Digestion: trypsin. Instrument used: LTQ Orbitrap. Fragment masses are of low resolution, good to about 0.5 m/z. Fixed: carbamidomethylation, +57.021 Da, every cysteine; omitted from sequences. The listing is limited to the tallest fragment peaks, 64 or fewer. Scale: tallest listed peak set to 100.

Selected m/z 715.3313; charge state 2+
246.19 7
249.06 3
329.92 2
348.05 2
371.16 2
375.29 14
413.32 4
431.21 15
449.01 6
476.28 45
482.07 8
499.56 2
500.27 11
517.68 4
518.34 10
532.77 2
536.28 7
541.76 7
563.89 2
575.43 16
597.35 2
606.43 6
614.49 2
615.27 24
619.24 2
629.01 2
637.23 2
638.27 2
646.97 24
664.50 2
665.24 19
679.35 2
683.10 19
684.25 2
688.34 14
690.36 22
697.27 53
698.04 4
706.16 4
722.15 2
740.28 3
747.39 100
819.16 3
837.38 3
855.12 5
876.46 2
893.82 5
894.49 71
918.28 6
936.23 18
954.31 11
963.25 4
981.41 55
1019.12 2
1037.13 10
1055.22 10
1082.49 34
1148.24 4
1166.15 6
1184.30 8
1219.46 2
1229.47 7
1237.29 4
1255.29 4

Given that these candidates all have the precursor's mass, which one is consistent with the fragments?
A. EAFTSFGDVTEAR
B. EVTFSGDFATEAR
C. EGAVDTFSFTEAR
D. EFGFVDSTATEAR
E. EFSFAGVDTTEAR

Candidate A, EAFTSFGDVTEAR. Counting the matched b and y ions gives 22 for A, 10 for B, 7 for C, 7 for D and 7 for E.

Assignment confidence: 99%
Assigned peaks: 747.39: y7, 894.49: y8, 981.41: y9, 476.28: y4, 1082.49: y10, 615.27: y11²⁺, 690.36: y6, 665.24: b6-H2O, 683.10: b6, 575.43: y5, 431.21: b4-H2O, 375.29: y3, 954.31: b9, 518.34: b5-H2O, 1184.30: b11, 246.19: y2, 536.28: b5, 541.76: y10²⁺, 1229.47: y11, 837.38: b8-H2O, 740.28: b7, 348.05: b3, 684.25: b6 isotope, 876.46: y8-H2O